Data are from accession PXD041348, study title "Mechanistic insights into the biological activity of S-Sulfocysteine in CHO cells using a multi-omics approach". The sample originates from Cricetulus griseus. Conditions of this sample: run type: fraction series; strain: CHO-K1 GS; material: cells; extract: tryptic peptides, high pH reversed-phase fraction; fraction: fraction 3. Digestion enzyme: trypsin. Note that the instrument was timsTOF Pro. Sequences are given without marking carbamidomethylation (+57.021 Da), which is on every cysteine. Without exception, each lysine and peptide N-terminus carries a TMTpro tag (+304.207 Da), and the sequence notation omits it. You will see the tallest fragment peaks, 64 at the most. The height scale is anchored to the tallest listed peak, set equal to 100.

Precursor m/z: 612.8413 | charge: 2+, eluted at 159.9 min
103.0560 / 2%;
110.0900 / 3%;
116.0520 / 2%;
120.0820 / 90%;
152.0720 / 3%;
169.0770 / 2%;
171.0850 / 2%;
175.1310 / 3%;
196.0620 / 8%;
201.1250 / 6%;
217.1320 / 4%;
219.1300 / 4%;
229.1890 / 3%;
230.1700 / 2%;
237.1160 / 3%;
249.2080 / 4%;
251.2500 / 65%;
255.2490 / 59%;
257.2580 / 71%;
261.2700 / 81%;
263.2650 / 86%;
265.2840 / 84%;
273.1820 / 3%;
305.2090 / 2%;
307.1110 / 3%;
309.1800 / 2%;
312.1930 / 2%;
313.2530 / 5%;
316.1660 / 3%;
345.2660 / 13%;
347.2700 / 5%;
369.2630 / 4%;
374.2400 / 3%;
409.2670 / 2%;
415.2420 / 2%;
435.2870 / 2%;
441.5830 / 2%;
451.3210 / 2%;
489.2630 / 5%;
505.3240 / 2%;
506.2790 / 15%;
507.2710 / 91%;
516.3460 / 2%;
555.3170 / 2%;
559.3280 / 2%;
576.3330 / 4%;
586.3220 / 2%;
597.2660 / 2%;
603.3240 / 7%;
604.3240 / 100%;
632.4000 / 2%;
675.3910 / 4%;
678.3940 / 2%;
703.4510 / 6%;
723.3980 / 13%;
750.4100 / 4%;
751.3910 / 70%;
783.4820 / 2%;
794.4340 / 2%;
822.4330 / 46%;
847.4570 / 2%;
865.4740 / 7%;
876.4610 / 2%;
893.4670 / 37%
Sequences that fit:
1) SDPFAALSL (prob. 98%)
PTMs: only the fixed ones | Formula: C50[13C]7H90N10[15N]2O17 | Monoisotopic mass: 1223.6722 Da | Error: -3.4 ppm | Matched intensity: 45% | Cleavages seen: 6 of 8 | Precursor neutral mass: 1223.668 Da | Order taken from the database: S1-D2, S8-L9
Identified fragments:
103.0560 / 2% (unassigned);
110.0900 / 3% (unassigned);
116.0520 / 2% (unassigned);
120.0820 / 90% (imm(F));
152.0720 / 3% (unassigned);
169.0770 / 2% (unassigned);
171.0850 / 2% (unassigned);
175.1310 / 3% (unassigned);
196.0620 / 8% (unassigned);
201.1250 / 6% (y2-18);
217.1320 / 4% (unassigned);
219.1300 / 4% (y2);
229.1890 / 3% (unassigned);
230.1700 / 2% (unassigned);
237.1160 / 3% (unassigned);
249.2080 / 4% (unassigned);
251.2500 / 65% (unassigned);
255.2490 / 59% (unassigned);
257.2580 / 71% (unassigned);
261.2700 / 81% (unassigned);
263.2650 / 86% (unassigned);
265.2840 / 84% (unassigned);
273.1820 / 3% (unassigned);
305.2090 / 2% (unassigned);
307.1110 / 3% (unassigned);
309.1800 / 2% (unassigned);
312.1930 / 2% (unassigned);
313.2530 / 5% (unassigned);
316.1660 / 3% (internal PFA);
345.2660 / 13% (unassigned);
347.2700 / 5% (unassigned);
369.2630 / 4% (unassigned);
374.2400 / 3% (unassigned);
409.2670 / 2% (unassigned);
415.2420 / 2% (unassigned);
435.2870 / 2% (unassigned);
441.5830 / 2% (unassigned);
451.3210 / 2% (unassigned);
489.2630 / 5% (b2-18);
505.3240 / 2% (unassigned);
506.2790 / 15% (unassigned);
507.2710 / 91% (b2);
516.3460 / 2% (unassigned);
555.3170 / 2% (unassigned);
559.3280 / 2% (unassigned);
576.3330 / 4% (a3);
586.3220 / 2% (unassigned);
597.2660 / 2% (unassigned);
603.3240 / 7% (unassigned);
604.3240 / 100% (b3);
632.4000 / 2% (unassigned);
675.3910 / 4% (unassigned);
678.3940 / 2% (unassigned);
703.4510 / 6% (unassigned);
723.3980 / 13% (a4);
750.4100 / 4% (unassigned);
751.3910 / 70% (b4);
783.4820 / 2% (unassigned);
794.4340 / 2% (a5);
822.4330 / 46% (b5);
847.4570 / 2% (unassigned);
865.4740 / 7% (a6);
876.4610 / 2% (unassigned);
893.4670 / 37% (b6)